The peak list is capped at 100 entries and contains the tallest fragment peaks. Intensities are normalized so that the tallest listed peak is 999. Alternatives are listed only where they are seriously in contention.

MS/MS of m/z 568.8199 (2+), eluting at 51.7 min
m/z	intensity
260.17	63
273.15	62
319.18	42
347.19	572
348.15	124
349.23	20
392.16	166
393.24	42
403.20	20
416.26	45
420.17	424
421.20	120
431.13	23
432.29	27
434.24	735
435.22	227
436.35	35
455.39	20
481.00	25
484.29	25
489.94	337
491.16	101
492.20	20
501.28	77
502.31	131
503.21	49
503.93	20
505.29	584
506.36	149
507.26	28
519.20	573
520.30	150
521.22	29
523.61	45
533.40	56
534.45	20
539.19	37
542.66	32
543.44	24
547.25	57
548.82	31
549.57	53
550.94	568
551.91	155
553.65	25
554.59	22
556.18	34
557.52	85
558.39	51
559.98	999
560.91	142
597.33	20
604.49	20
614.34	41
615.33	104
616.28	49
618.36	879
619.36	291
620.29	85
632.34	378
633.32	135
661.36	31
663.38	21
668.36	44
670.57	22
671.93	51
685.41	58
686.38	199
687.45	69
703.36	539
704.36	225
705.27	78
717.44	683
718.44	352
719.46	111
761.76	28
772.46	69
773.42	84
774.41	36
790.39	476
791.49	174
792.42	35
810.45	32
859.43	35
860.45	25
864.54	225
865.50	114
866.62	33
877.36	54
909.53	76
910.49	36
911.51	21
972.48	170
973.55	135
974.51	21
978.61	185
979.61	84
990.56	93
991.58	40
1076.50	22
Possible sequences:
- ASNFVLASSIK (0.99)
Mods: none; Calculated monoisotopic mass: 1135.6237 Da; Intensity explained: 80%; Cleavages seen: 9 of 10; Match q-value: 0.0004; Neutral mass: 1135.625 Da
Fragment assignments: {"y2": 260.17, "b3": 273.15, "y3": 347.19, "a4": 392.16, "b4-NH3": 403.20, "y4-H2O": 416.26, "b4": 420.17, "b4 iso1": 421.20, "y4": 434.24, "y4 iso1": 435.22, "y9^2": 489.94, "b5-H2O": 501.28, "b5-NH3": 502.31, "b5-NH3 iso1": 503.21, "y5": 505.29, "y5 iso1": 506.36, "b5": 519.20, "b5 iso1": 520.30, "precursor-H2O^2": 559.98, "b6-H2O": 614.34, "b6-NH3": 615.33, "b6-NH3 iso1": 616.28, "y6": 618.36, "y6 iso1": 619.36, "b6": 632.34, "b6 iso1": 633.32, "b7-H2O": 685.41, "b7-NH3": 686.38, "b7-NH3 iso1": 687.45, "b7": 703.36, "b7 iso1": 704.36, "y7": 717.44, "y7 iso1": 718.44, "b8-H2O": 772.46, "b8-NH3": 773.42, "b8-NH3 iso1": 774.41, "b8": 790.39, "b8 iso1": 791.49, "b9-H2O": 859.43, "y8": 864.54, "y8 iso1": 865.50, "b9": 877.36, "b10-H2O": 972.48, "b10-H2O iso1": 973.55, "y9": 978.61, "y9 iso1": 979.61, "b10": 990.56, "b10 iso1": 991.58}

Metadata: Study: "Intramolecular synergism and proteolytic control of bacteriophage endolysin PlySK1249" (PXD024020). The study's record names Streptococcus agalactiae FSL S3-026 and Streptococcus dysgalactiae subsp. equisimilis SK1249. The study examines how the multidomain architecture of the Streptococcus dysgalactiae phage endolysin PlySK1249 (amidase, LysM binding and CHAP endopeptidase domains) contributes to lysis and how host cell wall proteases cleave it. LC-MS/MS was used for three purposes: peptidoglycan digests from the full enzyme and truncated constructs, gel bands of proteolysed endolysin, and size-exclusion fractions of a cell wall protein extract, to identify the proteases. Proteins were digested with trypsin. Fragment m/z values are accurate only to about 0.5.